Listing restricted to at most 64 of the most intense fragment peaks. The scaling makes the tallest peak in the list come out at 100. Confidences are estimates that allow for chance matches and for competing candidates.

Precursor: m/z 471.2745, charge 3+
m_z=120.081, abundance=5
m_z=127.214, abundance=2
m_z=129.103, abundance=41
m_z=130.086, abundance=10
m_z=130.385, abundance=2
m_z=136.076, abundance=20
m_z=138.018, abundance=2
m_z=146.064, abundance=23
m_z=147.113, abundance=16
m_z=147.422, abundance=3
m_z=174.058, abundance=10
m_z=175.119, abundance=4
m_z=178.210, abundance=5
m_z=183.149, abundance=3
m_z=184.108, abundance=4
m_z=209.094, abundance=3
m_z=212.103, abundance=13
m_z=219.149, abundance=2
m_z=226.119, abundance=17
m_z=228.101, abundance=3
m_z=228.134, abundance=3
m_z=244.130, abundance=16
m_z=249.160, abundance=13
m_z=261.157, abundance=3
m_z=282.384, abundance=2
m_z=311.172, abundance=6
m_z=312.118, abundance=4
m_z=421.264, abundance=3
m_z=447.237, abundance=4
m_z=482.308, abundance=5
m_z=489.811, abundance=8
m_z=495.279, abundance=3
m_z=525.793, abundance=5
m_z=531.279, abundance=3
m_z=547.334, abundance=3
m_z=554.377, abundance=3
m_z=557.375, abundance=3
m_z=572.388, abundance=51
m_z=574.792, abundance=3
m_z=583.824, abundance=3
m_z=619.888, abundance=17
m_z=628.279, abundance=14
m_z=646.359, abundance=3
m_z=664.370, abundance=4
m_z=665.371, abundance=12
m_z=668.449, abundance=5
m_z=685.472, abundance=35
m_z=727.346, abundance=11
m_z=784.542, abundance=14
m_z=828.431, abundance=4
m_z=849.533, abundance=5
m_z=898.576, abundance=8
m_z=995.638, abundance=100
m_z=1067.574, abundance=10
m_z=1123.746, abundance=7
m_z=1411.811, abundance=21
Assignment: [Acetyl]-MDKPNVLARVVK
How sure: high
Mods: acetylation on the N-terminus | Calculated mass: 1410.8017 Da | Mass error: -0.0 ppm | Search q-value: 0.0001 | Observed mass: 1410.802 Da | Residues the ladder does not order: A8-R9
Fragment ions:
- 129.103: y1-H2O+
- 130.086: y1-NH3+
- 146.064: a1+
- 147.113: y1+
- 174.058: b1+
- 184.108: internal PN-CO
- 209.094: b3++
- 212.103: internal PN
- 244.130: internal DK
- 311.172: internal PNV
- 447.237: b8-H2O++
- 489.811: y9-NH3++
- 572.388: y5+
- 583.824: b10++
- 619.888: y11++
- 628.279: b5+
- 668.449: y6-NH3+
- 685.472: y6+
- 727.346: b6+
- 784.542: y7+
- 898.576: y8+
- 995.638: y9+
- 1067.574: b9+
- 1123.746: y10+
- 1411.811: parent+

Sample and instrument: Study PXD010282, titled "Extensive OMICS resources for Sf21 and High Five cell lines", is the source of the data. Organisms in this study: Spodoptera frugiperda and Trichoplusia ni. Recorded for this sample: strain: High Five; material: cells; extract: tryptic peptides, high pH reversed-phase prefractionated; method: MaxQuant Andromeda peak list, HCD FTMS. Protein cleavage by trypsin. Peaks come from MaxQuant's processed lists, in which most multiply charged fragments are given as 1+.